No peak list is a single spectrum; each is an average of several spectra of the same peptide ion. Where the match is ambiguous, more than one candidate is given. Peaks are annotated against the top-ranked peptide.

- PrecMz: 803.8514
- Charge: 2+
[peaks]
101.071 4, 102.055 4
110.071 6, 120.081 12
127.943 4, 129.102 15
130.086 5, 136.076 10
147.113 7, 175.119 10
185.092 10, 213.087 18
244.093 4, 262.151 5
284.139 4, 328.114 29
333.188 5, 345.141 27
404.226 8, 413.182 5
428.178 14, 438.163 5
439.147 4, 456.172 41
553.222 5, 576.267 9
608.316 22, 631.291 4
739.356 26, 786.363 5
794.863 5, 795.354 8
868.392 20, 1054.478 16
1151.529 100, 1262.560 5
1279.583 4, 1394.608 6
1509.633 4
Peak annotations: 175.119 -> y1; 262.151 -> y2; 333.188 -> y3; 404.226 -> y4; 608.316 -> y6; 739.356 -> y7; 868.392 -> y8; 1054.478 -> y9; 1151.529 -> y10; 576.267 -> y10++; 1279.583 -> y11; 1394.608 -> y12; 1509.633 -> y13; 213.087 -> b2; 328.114 -> b3; 456.172 -> b4; 553.222 -> b5; 1262.560 -> y11-NH3; 631.291 -> y11-H2O++; 438.163 -> b4-H2O; 439.147 -> b4-NH3; 185.092 -> a2; 428.178 -> a4; 244.093 -> internal DQ; 284.139 -> internal PW; 413.182 -> internal PWE; 101.071 -> imm. Q; 102.055 -> imm. E; 120.081 -> imm. F
Candidate: PDDQPWEMGFAASR 99%
Calculated monoisotopic mass: 1605.6882 Da
Bond coverage: 12 of 13
Order taken from the database: G9-F10

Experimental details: Taxon: Escherichia coli. Peptide fragmentation: HCD.